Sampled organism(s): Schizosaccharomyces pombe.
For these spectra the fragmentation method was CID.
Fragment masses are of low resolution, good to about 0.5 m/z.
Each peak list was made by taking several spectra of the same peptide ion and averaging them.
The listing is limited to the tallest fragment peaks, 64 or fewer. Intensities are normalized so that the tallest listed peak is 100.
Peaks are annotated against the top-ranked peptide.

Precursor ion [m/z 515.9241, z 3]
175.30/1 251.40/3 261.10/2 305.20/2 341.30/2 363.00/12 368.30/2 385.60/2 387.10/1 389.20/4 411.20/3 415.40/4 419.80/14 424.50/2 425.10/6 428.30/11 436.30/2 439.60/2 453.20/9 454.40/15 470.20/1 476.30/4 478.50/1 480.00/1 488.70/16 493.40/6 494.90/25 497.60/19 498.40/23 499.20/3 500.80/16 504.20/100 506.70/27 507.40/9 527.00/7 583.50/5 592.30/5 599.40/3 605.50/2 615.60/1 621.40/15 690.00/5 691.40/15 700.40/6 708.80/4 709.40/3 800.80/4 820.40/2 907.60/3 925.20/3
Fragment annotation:
- 476.30: y4
- 691.40: y6
- 493.40: b4
- 621.40: b5
- 428.30: b7 2+
- 592.30: b10 2+
- 700.40: b12 2+
- 820.40: y7-H2O
- 454.40: y8-H2O 2+
Candidate sequences:
1) IHEIQSM[Oxidation]SQLSEK (99%)
Modified residues: oxidation on M7; Calculated mass: 1544.7505 Da; Order not shown by the fragments: I1-I4, S6-M7, S8-Q9, S11-E12